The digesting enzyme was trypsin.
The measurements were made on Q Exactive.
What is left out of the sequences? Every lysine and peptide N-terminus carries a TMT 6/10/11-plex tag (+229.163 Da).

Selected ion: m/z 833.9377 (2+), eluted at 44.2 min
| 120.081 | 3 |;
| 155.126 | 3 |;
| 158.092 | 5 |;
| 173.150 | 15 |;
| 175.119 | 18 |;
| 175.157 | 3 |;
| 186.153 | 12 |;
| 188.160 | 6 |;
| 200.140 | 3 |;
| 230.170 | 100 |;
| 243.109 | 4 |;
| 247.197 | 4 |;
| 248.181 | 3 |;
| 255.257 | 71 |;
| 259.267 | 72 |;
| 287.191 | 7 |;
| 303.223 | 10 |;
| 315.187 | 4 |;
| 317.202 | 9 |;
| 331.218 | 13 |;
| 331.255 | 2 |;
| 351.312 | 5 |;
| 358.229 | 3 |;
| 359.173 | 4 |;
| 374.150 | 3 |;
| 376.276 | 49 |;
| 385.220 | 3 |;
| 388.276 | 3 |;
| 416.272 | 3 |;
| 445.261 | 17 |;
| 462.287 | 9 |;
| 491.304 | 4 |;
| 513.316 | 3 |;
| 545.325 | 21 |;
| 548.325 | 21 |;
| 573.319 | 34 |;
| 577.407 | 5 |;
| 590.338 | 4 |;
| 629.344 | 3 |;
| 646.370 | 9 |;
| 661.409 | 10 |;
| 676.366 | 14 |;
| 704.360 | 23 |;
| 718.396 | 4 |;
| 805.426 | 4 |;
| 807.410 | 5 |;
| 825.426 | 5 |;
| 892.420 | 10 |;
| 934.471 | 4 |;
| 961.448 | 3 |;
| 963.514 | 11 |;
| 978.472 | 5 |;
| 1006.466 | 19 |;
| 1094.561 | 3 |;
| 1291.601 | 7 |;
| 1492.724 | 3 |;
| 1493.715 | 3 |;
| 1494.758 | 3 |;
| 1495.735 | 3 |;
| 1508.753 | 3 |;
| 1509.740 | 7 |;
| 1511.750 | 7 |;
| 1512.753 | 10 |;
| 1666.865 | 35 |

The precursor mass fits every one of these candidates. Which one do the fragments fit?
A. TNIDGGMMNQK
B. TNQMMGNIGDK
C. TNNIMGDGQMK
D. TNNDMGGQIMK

B

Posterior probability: 99%
Peak annotations:
  376.276 y1
  491.304 y2
  548.325 y3
  661.409 y4
  963.514 y7
  1094.561 y8
  331.218 b1
  445.261 b2
  573.319 b3
  704.360 b4
  892.420 b6
  1006.466 b7
  1291.601 b10
  303.223 a1
  545.325 a3
  676.366 a4
  978.472 a7
  825.426 parent-NH3++
  1666.865 parent
  374.150 int(NQM)
  230.170 intact tag